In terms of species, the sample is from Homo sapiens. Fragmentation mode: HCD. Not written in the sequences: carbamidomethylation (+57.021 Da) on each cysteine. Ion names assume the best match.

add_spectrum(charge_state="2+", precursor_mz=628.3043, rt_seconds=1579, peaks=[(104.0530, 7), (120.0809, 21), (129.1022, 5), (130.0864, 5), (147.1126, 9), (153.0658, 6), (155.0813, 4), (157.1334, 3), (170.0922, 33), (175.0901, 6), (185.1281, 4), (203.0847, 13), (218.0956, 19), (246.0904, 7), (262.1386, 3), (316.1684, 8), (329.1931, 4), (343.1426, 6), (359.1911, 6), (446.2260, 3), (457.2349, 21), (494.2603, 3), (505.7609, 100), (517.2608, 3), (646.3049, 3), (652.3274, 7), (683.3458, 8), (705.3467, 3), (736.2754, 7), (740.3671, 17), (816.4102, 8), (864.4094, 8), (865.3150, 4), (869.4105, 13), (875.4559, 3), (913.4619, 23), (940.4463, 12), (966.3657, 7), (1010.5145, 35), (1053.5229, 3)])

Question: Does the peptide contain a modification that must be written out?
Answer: None.

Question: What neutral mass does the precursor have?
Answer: 1254.594 Da; that is (m/z − 1.00728) times 2.

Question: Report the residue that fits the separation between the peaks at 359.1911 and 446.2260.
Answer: The gap equals 87.0349 and corresponds to serine (S), which has a residue mass of 87.0320.

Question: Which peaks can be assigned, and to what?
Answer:
ion	m/z
y1 +K	147.1126
y2 +D	262.1386
y3 +P	359.1911
y4 +S	446.2260
y5 +A	517.2608
y6 +E	646.3049
y8 +GI	816.4102
y9 +P	913.4619
y9++	457.2349
y10 +P	1010.5145
y10++	505.7609
b2 +NM	246.0904
b3 +P	343.1426
y1-H2O	129.1022
y1-NH3	130.0864
a2	218.0956
internal PG	155.0813
internal PPGIE	494.2603
Imm-M	104.0530

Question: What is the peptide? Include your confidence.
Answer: NMPPGIEASPDK
Est. probability: 99%
Next best: none close